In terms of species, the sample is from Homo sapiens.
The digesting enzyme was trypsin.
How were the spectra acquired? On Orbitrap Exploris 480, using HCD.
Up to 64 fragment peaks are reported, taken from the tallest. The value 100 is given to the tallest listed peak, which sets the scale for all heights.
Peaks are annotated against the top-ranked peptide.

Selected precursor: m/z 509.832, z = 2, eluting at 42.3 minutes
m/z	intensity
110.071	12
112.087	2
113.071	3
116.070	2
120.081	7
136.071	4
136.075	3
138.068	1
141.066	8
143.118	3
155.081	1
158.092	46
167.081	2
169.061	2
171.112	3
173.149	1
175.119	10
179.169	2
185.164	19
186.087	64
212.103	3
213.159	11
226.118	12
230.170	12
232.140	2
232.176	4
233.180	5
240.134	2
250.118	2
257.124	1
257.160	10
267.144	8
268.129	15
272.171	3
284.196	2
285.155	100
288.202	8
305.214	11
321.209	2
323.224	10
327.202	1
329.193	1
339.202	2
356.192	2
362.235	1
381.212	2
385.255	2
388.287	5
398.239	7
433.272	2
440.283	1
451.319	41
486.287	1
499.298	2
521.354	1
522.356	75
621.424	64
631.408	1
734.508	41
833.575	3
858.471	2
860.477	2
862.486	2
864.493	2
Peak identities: 451.319 y1; 522.356 y2; 621.424 y3; 734.508 y4; 833.575 y5; 186.087 b2; 285.155 b3; 398.239 b4; 169.061 b2-NH3; 267.144 b3-H2O; 268.129 b3-NH3; 381.212 b4-NH3; 158.092 a2; 257.160 a3; 143.118 int(AV-CO); 171.112 int(AV); 185.164 int(VI-CO); 213.159 int(VI); 284.196 int(AVI); 305.214 tag ion
Best match: NAVIVAK(tmtpro) (prob. 98%)
Monoisotopic mass: 1017.6507 Da; Cleavages seen: 5 of 6; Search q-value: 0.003; Precursor neutral mass: 1017.649 Da